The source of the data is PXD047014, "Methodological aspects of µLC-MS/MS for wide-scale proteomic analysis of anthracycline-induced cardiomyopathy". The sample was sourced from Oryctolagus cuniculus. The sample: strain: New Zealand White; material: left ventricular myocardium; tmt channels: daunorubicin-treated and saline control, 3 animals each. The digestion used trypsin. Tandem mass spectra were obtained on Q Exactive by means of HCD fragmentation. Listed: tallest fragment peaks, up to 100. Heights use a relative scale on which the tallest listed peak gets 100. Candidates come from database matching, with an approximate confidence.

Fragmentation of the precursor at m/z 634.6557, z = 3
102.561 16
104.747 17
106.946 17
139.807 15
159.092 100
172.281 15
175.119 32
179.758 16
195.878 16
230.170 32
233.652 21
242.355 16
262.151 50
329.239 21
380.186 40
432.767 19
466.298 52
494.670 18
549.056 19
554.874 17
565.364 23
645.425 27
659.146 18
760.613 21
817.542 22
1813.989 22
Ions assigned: [(175.119, "y1+ +R"), (262.151, "y2+ +S"), (329.239, "b1+ +[+229.1629]-V"), (466.298, "b2+ +H"), (233.652, "b2++"), (565.364, "b3+ +V"), (432.767, "b5++ +LW"), (159.092, "imm(W)"), (230.170, "whole tag")]
Likeliest peptide: [+229.1629]-VHVLWWNETMDSR
Match probability: 99%
Formula: C83[13C]4H129N22[15N]O23S | Theoretical neutral mass: 1900.9457 Da | Mass error: -0.2 ppm | Bond coverage: 6 of 12 | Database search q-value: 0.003 | Protein: Nipsnap homolog 3A (NIPSNAP3A, G1SU01) | Position in protein: 194-206 | Measured neutral mass: 1900.945 Da